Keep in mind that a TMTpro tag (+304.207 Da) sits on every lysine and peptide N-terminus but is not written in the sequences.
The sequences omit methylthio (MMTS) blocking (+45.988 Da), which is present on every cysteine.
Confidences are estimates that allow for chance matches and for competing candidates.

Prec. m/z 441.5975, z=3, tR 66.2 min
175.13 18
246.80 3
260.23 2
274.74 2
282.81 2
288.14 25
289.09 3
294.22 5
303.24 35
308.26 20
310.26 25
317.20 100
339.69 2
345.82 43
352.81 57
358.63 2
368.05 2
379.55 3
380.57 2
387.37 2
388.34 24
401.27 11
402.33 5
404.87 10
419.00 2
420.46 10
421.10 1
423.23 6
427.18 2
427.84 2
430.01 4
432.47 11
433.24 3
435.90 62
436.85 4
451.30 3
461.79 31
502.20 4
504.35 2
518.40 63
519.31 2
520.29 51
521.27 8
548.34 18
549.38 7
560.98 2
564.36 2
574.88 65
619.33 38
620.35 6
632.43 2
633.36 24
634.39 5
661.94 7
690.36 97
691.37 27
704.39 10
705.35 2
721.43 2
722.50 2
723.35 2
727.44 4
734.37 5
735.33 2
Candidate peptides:
1. NTLAAM(ox)LIR - very high, 99%
Formula: C51[13C]7H104N14[15N]2O16S | Calculated mass: 1321.7712 Da | Measured neutral mass: 1321.771 Da | Residues the ladder does not order: N1-T2
Assignments:
* 175.13 = y1
* 274.74 = y4 2+
* 288.14 = y2
* 310.26 = y5 2+
* 345.82 = y6 2+
* 352.81 = b4 2+
* 388.34 = b5 2+
* 401.27 = y3
* 435.90 = parent-H2O 3+
* 461.79 = b6 2+
* 518.40 = b7 2+
* 520.29 = b2
* 521.27 = b2 isotope
* 548.34 = y4
* 549.38 = y4 isotope
* 574.88 = b8 2+
* 619.33 = y5
* 620.35 = y5 isotope
* 633.36 = b3
* 634.39 = b3 isotope
* 690.36 = y6
* 691.37 = y6 isotope
* 704.39 = b4
* 705.35 = b4 isotope

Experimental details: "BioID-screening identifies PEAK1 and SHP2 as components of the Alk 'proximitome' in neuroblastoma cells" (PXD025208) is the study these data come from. The sample was taken from Homo sapiens. Sample conditions: strain: neuroblastoma cell line expressing inducible ALK-BirA*; material: cells; extract: streptavidin pull-down of biotinylated proteins. enzyme=trypsin. Precursors were fragmented using CID; instrument: Orbitrap Fusion Lumos. The fragment scans are low resolution (about ±0.5 m/z).